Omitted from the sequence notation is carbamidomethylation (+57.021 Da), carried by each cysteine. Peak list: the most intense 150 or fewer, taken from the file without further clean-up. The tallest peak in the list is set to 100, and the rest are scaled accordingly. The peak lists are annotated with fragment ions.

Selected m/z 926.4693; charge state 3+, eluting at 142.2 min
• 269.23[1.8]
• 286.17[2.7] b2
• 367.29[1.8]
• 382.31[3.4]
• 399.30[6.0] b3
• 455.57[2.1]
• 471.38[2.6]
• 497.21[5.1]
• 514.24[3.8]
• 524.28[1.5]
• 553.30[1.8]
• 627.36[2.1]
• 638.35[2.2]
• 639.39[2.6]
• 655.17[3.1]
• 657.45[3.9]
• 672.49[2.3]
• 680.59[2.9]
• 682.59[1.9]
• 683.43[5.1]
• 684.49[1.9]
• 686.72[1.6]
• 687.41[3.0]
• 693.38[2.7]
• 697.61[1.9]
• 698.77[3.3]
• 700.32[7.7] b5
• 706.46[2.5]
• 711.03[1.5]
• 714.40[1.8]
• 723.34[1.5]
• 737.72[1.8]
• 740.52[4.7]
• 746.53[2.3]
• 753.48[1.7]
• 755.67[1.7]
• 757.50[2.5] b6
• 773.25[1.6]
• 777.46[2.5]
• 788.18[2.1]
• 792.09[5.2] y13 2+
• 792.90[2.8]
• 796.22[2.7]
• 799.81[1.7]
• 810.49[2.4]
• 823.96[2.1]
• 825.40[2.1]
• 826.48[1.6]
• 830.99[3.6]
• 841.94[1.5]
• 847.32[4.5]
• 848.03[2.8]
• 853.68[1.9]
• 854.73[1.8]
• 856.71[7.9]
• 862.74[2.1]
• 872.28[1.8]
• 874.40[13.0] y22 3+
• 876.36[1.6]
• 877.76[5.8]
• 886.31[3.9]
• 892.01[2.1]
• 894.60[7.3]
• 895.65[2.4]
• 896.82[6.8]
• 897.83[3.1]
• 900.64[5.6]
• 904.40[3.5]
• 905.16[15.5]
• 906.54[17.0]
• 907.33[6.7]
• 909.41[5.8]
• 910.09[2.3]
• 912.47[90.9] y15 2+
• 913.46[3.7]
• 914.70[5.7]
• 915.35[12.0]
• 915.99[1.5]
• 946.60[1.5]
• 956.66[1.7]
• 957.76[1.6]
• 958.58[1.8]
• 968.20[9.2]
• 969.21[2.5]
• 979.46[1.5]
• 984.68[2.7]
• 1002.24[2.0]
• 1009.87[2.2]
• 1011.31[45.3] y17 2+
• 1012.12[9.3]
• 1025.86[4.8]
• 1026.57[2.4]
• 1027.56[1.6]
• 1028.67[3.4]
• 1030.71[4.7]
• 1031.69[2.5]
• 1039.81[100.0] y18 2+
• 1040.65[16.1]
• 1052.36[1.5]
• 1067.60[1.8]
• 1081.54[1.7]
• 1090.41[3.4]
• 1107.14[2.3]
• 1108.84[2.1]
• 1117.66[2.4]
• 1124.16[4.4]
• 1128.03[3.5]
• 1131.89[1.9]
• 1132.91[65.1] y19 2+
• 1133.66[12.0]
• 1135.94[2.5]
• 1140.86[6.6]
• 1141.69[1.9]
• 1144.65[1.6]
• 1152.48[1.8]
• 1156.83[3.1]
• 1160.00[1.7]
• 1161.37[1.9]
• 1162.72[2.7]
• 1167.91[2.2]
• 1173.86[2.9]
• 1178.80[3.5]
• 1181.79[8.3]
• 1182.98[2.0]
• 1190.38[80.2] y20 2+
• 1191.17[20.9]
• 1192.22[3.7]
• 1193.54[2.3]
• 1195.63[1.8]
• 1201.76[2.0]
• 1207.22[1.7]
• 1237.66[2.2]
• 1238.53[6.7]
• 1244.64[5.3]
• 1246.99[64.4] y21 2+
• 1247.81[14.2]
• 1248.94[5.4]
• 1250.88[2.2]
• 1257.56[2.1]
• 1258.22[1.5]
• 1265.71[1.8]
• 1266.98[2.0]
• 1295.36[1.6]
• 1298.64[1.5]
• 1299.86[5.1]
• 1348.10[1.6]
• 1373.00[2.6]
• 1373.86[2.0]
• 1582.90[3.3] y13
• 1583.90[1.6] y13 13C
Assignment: (carb)-NKIDWGPVNQPISEEAFERLYTK
Probability: 0.45
Alternatives: NK(carb)IDWGPVNQPISEEAFERLYTK (0.40); other (0.15)
The peaks do not settle the modification site.
Source protein: Phosphoenolpyruvate carboxykinase (ATP) (pckA, P54418); Residues: 71-93; Observed mass: 2776.386 Da

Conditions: The origin of the sample is Bacillus subtilis subsp. subtilis str. 168. Sample details: strain: 168 trp+; material: cells; extract: Lys-C digest; method: LTQ Orbitrap Elite, CID. Fragmentation technique: CID. MS2 resolution: low (0.5 m/z tolerance).